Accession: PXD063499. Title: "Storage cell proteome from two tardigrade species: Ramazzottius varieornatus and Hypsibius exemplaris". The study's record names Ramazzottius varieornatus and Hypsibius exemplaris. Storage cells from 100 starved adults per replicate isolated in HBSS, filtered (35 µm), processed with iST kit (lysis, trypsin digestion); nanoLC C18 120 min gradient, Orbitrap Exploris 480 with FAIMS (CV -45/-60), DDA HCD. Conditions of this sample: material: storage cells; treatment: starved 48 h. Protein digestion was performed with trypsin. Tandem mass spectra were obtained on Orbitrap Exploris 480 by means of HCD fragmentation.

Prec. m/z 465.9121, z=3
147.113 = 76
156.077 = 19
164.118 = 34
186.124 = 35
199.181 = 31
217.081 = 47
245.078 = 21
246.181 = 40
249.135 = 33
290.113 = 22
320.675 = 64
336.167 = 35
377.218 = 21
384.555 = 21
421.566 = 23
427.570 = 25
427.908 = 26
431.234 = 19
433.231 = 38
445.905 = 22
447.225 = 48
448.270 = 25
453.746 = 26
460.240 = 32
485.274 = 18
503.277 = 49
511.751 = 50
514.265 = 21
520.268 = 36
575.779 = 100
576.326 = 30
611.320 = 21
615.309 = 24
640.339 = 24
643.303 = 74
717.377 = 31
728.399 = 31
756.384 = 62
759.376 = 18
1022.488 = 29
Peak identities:
ion	m/z
y1+	147.11
a2+	217.08
b2+	245.08
y2+	246.18
y5++	320.68
y6++	377.22
y9+++	384.56
y10+++	427.57
y10+++ isotope	427.91
y7-NH3++	433.23
b7++	447.23
p-NH3+++	460.24
y4-H2O+	485.27
y4+	503.28
b8++	511.75
b4+	514.27
b9++	575.78
y9++	576.33
a5+	615.31
y5+	640.34
b5+	643.30
b6+	756.38
b8+	1022.49
Top hit: DELREIHEQVK (secure)
Mods: none; Elemental formula: C59H98N18O21; Monoisotopic mass: 1394.7154 Da; Mass error: -0.7 ppm; Explained intensity: 67%; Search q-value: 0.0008; Protein's organism: Ramazzottius varieornatus; Neutral mass: 1394.714 Da; Cleavage: one end was not made by the enzyme; Order not fixed by the main ion series: L3-R4